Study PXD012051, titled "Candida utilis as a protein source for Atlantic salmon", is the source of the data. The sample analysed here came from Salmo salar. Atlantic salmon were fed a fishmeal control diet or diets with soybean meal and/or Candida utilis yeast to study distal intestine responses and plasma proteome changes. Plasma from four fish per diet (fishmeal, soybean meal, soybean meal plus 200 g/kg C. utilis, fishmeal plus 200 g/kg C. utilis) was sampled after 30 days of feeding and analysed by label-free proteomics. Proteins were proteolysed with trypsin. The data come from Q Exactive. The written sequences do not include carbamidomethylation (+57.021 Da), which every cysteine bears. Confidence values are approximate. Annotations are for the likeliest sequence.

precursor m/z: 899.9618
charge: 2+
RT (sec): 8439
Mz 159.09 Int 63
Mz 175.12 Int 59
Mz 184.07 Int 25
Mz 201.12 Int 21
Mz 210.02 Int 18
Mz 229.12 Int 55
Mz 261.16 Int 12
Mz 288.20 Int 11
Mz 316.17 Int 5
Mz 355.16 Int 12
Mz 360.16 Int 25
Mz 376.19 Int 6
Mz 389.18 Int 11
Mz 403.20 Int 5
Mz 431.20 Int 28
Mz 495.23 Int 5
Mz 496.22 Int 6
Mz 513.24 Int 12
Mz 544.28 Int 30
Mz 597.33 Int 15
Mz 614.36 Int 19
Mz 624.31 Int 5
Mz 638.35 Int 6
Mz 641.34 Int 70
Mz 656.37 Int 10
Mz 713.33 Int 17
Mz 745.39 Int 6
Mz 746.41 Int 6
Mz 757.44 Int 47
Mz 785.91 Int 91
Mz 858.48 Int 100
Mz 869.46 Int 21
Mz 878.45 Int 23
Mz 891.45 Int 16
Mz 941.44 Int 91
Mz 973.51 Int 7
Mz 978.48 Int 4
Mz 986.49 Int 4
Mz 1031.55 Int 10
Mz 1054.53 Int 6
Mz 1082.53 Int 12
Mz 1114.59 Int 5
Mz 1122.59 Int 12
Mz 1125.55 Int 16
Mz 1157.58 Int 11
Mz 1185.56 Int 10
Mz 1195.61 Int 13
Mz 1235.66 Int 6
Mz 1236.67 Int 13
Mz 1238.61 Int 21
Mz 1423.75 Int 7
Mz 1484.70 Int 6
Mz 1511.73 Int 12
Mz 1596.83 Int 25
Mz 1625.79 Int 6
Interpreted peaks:
y(1)	175.12
y(2)	288.20
y(5)	614.36
y(7)	858.48
y(13)++	785.91
b(2)	229.12
b(3)	360.16
b(4)	431.20
b(5)	544.28
b(8)	941.44
b(9)	1054.53
b(10)	1185.56
b(13)	1511.73
y(5)-NH3	597.33
y(9)-NH3	1125.55
y(10)-NH3	1238.61
a(2)	201.12
a(4)	403.20
a(10)	1157.58
prec-NH3++	891.45
MAI internal	316.17
Peptide matches:
- VEMAILFDLMPTQIR, carrying a sodium ion in place of a proton (+21.982 Da) at an undetermined site 90%
Source protein: Complement C5 isoform X1 (c5, A0A1S3PRG9); Residues: 759-773